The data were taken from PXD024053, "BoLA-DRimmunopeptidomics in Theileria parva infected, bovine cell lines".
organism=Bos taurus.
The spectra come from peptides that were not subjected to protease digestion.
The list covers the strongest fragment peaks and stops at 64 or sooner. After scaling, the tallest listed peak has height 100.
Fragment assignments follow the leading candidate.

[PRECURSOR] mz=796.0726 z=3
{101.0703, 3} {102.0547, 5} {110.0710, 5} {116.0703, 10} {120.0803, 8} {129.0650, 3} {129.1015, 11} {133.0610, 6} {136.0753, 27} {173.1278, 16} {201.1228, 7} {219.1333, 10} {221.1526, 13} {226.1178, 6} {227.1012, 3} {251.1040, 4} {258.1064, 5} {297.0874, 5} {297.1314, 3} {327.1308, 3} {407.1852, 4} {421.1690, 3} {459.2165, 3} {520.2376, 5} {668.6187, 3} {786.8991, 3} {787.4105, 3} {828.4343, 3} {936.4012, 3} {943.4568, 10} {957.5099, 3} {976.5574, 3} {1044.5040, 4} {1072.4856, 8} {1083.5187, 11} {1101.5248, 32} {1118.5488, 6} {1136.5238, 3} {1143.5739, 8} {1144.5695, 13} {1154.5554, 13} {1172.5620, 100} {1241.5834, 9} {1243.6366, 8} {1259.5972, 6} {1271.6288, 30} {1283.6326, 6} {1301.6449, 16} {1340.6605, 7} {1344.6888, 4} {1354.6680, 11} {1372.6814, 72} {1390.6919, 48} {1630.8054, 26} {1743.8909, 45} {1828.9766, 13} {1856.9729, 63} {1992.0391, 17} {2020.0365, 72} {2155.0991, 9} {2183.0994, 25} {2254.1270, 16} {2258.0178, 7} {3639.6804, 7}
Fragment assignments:
y1	133.06
b13	1630.81
b14	1743.89
b15	1856.97
b16	2020.04
b17	2183.10
b18	2254.13
a1	102.05
a15	1828.98
a16	1992.04
a17	2155.10
imm H	110.07
imm F	120.08
imm Y	136.08
Ranked matches:
  EIARRHPYFYAPELLYYAN - fair
Neutral mass: 2385.196 Da